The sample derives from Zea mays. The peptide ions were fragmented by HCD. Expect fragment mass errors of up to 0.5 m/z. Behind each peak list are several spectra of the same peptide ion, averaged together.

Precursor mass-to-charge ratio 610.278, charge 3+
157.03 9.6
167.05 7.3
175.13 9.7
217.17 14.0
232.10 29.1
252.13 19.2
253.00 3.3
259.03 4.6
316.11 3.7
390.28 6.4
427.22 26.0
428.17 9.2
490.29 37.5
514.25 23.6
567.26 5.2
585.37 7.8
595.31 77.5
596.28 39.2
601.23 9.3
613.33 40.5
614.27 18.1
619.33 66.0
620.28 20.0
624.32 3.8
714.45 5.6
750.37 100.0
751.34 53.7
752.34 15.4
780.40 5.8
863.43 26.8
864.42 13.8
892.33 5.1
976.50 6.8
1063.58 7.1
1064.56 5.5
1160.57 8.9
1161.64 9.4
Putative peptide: AS(ph)PFSVPSLIMEEEGR (confidence 70%); or ASPFS(ph)VPSLIMEEEGR (confidence 25%); or ASPFSVPS(ph)LIMEEEGR (confidence 5%)
Peak labels, taking the likeliest candidate:
175.13 → y1
232.10 → y2
427.22 → b8++
490.29 → y4
601.23 → y5-H2O
619.33 → y5
620.28 → y5 iso1
750.37 → y6
751.34 → y6 iso1
863.43 → y7
864.42 → y7 iso1
976.50 → y8
1063.58 → y9
1064.56 → y9 iso1
1160.57 → y10